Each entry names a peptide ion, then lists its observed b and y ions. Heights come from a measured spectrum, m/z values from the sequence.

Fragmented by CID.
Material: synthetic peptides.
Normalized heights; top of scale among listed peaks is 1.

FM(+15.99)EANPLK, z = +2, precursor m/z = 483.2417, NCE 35
{147.113, 0.020} [y(1)];{260.197, 0.010} [y(2)];{295.111, 0.210} [b(2)];{357.250, 0.170} [y(3)];{409.707, 0.140} [y(7)++];{424.154, 0.090} [b(3)]
{471.293, 0.070} [y(4)];{495.191, 0.030} [b(4)];{542.330, 0.170} [y(5)];{609.234, 0.110} [b(5)];{671.372, 1.000} [y(6)];{706.286, 0.010} [b(6)]
{818.408, 0.080} [y(7)];{819.371, 0.110} [b(7)]

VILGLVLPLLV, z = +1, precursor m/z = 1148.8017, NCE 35
{383.265, 0.030} [b(4)];{441.307, 0.040} [y(4)];{496.349, 0.070} [b(5)];{554.391, 0.080} [y(5)];{595.418, 0.270} [b(6)];{653.460, 0.030} [y(6)]
{708.502, 0.510} [b(7)];{805.555, 0.090} [b(8)];{823.565, 0.020} [y(8)];{918.639, 0.590} [b(9)];{936.649, 0.030} [y(9)];{1031.723, 1.000} [b(10)]
{1049.733, 0.110} [y(10)]

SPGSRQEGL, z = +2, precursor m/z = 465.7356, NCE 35
{185.092, 0.100} [b(2)];{189.123, 0.100} [y(2)];{242.114, 0.050} [b(3)];{307.156, 0.010} [b(6)++];{318.166, 0.020} [y(3)];{329.146, 0.040} [b(4)]
{371.678, 0.250} [b(7)++];{373.693, 0.140} [y(7)++];{400.188, 0.280} [b(8)++];{422.220, 1.000} [y(8)++];{446.225, 0.030} [y(4)];{485.247, 0.060} [b(5)]
{602.326, 0.090} [y(5)];{613.305, 0.100} [b(6)];{689.358, 0.110} [y(6)];{742.348, 0.190} [b(7)];{746.379, 0.480} [y(7)];{799.369, 0.070} [b(8)]
{843.432, 0.020} [y(8)]

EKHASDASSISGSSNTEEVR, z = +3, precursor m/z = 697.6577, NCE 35
{258.145, 0.036} [b(2)];{274.187, 0.200} [y(2)];{395.204, 0.055} [b(3)];{403.230, 0.146} [y(3)];{413.688, 0.055} [b(8)++];{417.701, 0.036} [y(7)++]
{457.204, 0.109} [b(9)++];{461.217, 0.073} [y(8)++];{466.241, 0.055} [b(4)];{489.728, 0.055} [y(9)++];{513.746, 0.618} [b(10)++];{532.273, 0.236} [y(4)]
{533.244, 0.382} [y(10)++];{553.273, 0.018} [b(5)];{557.262, 0.800} [b(11)++];{585.773, 0.218} [b(12)++];{589.786, 0.127} [y(11)++];{629.289, 0.327} [b(13)++]
{633.320, 0.327} [y(5)];{668.300, 0.127} [b(6)];{672.805, 0.218} [b(14)++];{676.818, 0.073} [y(13)++];{712.337, 0.055} [y(14)++];{729.826, 0.164} [b(15)++]
{739.337, 0.055} [b(7)];{747.363, 0.455} [y(6)];{769.850, 0.018} [y(15)++];{780.350, 0.182} [b(16)++];{813.366, 0.055} [y(16)++];{826.369, 0.127} [b(8)]
{834.395, 0.545} [y(7)];{844.872, 0.218} [b(17)++];{848.885, 0.036} [y(17)++];{909.393, 0.400} [b(18)++];{913.401, 0.127} [b(9)];{917.414, 0.146} [y(18)++]
{921.427, 0.455} [y(8)];{958.927, 0.473} [b(19)++];{978.449, 0.964} [y(9)];{981.462, 0.018} [y(19)++];{1026.485, 0.255} [b(10)];{1065.481, 1.000} [y(10)]
{1113.517, 0.073} [b(11)];{1170.539, 0.036} [b(12)];{1178.565, 0.036} [y(11)]

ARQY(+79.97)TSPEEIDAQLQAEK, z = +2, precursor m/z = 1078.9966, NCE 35
{347.193, 0.060} [y(3)];{356.204, 0.030} [b(3)];{475.251, 0.040} [y(4)];{588.335, 0.120} [y(5)];{599.234, 0.030} [b(4)];{628.271, 0.020} [b(10)++]
{637.317, 0.010} [y(11)++];{685.785, 0.020} [b(11)++];{685.844, 0.020} [y(12)++];{700.281, 0.040} [b(5)];{716.394, 0.080} [y(6)];{721.303, 0.040} [b(12)++]
{785.333, 0.040} [b(13)++];{787.313, 0.670} [b(6)];{841.875, 0.050} [b(14)++];{884.366, 0.050} [b(7)];{901.398, 0.030} [y(15)++];{902.458, 0.260} [y(8)]
{905.904, 0.030} [b(15)++];{941.423, 0.050} [b(16)++];{965.427, 0.080} [y(16)++];{1005.944, 0.140} [b(17)++];{1013.409, 0.240} [b(8)];{1015.542, 0.200} [y(9)]
{1043.478, 0.030} [y(17)++];{1142.451, 0.220} [b(9)];{1144.584, 0.130} [y(10)];{1255.535, 0.320} [b(10)];{1273.627, 0.020} [y(11)];{1370.680, 1.000} [y(12)]
{1441.599, 0.180} [b(12)];{1457.712, 0.070} [y(13)];{1558.760, 0.020} [y(14)];{1569.658, 0.240} [b(13)];{1682.742, 0.170} [b(14)];{1801.789, 0.030} [y(15)]
{1810.801, 0.160} [b(15)];{1881.838, 0.060} [b(16)]